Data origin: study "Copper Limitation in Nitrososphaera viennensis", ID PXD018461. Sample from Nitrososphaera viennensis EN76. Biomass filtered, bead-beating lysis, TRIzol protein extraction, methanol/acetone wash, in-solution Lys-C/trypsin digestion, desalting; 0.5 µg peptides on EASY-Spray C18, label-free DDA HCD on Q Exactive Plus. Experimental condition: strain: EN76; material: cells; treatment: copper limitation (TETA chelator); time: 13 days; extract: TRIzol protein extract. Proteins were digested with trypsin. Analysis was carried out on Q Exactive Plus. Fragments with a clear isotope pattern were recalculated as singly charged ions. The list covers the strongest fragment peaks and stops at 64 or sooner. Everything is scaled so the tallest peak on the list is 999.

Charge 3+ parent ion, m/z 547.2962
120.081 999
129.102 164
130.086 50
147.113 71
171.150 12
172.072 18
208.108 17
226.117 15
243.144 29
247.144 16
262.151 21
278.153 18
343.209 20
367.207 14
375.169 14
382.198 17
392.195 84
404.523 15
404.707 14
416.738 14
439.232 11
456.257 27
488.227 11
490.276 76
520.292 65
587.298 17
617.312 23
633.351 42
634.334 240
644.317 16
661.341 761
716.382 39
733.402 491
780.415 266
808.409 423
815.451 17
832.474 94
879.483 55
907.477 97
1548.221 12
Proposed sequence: RVSFGNFVVNKNMK, probability 99%
Modifications: none; Calculated mass: 1638.8664 Da; Precursor error: +0.2 ppm; Matched intensity: 97%; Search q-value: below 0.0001; Taxon: Nitrososphaera viennensis; Measured neutral mass: 1638.867 Da; Order taken from the database: R1-S3, G5-N6
Ions assigned:
120.081 999 b2-NH3++
129.102 164 y1-H2O
130.086 50 y1-NH3
147.113 71 y1
171.150 12 n/a
172.072 18 int GN
208.108 17 n/a
226.117 15 n/a
243.144 29 int NK
247.144 16 int FV
262.151 21 n/a
278.153 18 y2
343.209 20 b3
367.207 14 y6++
375.169 14 y3-NH3
382.198 17 n/a
392.195 84 y3
404.523 15 n/a
404.707 14 b7++
416.738 14 y7++
439.232 11 n/a
456.257 27 int VNKN
488.227 11 int NKNM
490.276 76 b4
520.292 65 y4
587.298 17 n/a
617.312 23 y5-NH3
633.351 42 a6
634.334 240 y5
644.317 16 b6-NH3
661.341 761 b6
716.382 39 y6-NH3
733.402 491 y6
780.415 266 a7
808.409 423 b7
815.451 17 y7-NH3
832.474 94 y7
879.483 55 a8
907.477 97 b8
1548.221 12 n/a